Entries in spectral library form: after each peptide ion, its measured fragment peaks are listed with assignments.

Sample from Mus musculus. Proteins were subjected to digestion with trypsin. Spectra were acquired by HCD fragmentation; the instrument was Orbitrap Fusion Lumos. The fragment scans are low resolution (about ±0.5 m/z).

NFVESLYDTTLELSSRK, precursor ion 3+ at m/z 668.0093
120.19	344	imm. F
129.11	322	y1-H2O
130.05	284	?
136.06	445	imm. Y
157.08	322	?
159.08	262	?
201.14	303	?
217.21	311	?
229.11	238	?
234.13	999	a2
235.16	245	?
262.13	467	b2
316.24	155	?
343.16	213	b3-H2O
359.06	147	?
361.16	288	b3
383.21	165	?
388.17	184	?
416.58	133	?
420.84	154	?
450.27	132	?
471.40	122	?
477.23	322	y4
498.42	131	?
517.64	188	y9^2
555.36	155	?
565.39	235	?
575.64	185	?
579.39	173	?
590.37	252	y5
602.37	177	?
627.25	193	?
640.38	199	?
657.01	323	y11^2
678.38	168	?
719.43	318	y6
756.63	251	?
757.55	250	?
768.46	264	?
775.44	589	?
778.38	197	?
813.53	260	?
821.45	404	y14^2
868.48	419	?
870.64	314	y15^2
871.70	240	?
890.39	230	?
922.39	166	?
929.61	183	?
933.58	244	y8
934.52	179	y8 M+1
949.49	187	?
950.52	309	?
1021.49	430	?
1022.51	141	?
1023.48	116	?
1034.59	274	y9
1035.64	124	y9 M+1
1079.63	121	?
1119.57	114	?
1120.43	111	?
1149.65	288	y10
1150.65	137	y10 M+1
1151.68	177	?
1157.55	195	?
1208.62	47	?
1209.54	45	?
1216.56	45	?
1228.71	38	?
1232.61	50	?
1248.55	32	?
1312.66	295	y11
1313.81	146	y11 M+1
1314.81	82	?
1338.78	25	?
1342.92	27	?
1367.38	23	?
1419.33	25	?
1425.72	40	y12
1426.74	21	y12 M+1
1427.70	20	?
1483.77	19	?
1496.49	19	?
1513.04	47	?
1513.98	23	?
1514.71	21	?
1522.97	14	?
1557.98	21	?
1587.16	13	?
1612.77	11	b14
1642.05	12	?
1652.07	40	?
1692.90	12	?
1941.91	10	?
Probability: 0.99

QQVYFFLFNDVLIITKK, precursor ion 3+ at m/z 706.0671
120.16	468	imm. F
129.07	528	y1-H2O or b2^2
136.07	442	imm. Y
147.09	281	y1
183.16	424	?
187.08	244	?
200.21	999	?
211.16	279	?
228.17	210	?
230.12	283	?
234.16	257	?
240.17	356	b2-NH3
311.23	269	?
329.14	160	?
339.27	480	b3-NH3
347.20	185	?
376.35	239	y3
377.19	167	?
408.22	173	?
410.31	316	?
445.46	159	?
460.34	183	?
489.38	383	y4
490.40	193	?
502.23	133	b4-NH3
517.01	202	?
522.70	148	y9^2
555.29	150	?
587.57	152	?
588.47	158	?
602.43	230	y5
603.44	140	?
634.53	142	?
648.15	241	?
649.37	205	?
689.44	301	?
715.57	353	y6
716.51	203	y6 M+1
726.40	189	y12^2
795.42	274	b6-H2O
796.42	248	?
802.45	313	?
803.46	161	?
813.52	164	b6
814.56	210	y7 or b13^2
871.54	329	?
872.49	161	?
909.63	205	?
927.49	122	?
929.58	198	y8
930.66	188	?
931.66	213	?
932.66	135	?
1005.86	86	?
1027.74	133	?
1043.58	281	y9
1044.66	245	?
1045.67	134	?
1071.34	89	?
1110.73	75	?
1131.76	75	?
1186.65	86	?
1190.79	223	y10
1191.75	268	?
1192.80	109	?
1201.45	64	?
1236.34	44	?
1259.83	31	?
1285.50	101	?
1286.70	35	?
1298.71	35	?
1303.74	106	y11
1304.85	107	y11 M+1
1305.90	46	?
1315.79	29	?
1316.73	68	?
1317.72	53	?
1400.67	23	?
1417.89	33	?
1446.69	45	?
1450.86	21	y12
1452.02	37	?
1452.90	46	?
1509.39	18	?
1515.93	21	?
1519.40	14	?
1532.93	33	?
1533.90	38	?
1599.06	14	?
1681.11	23	?
1771.85	14	?
1936.14	14	?
Probability: 0.99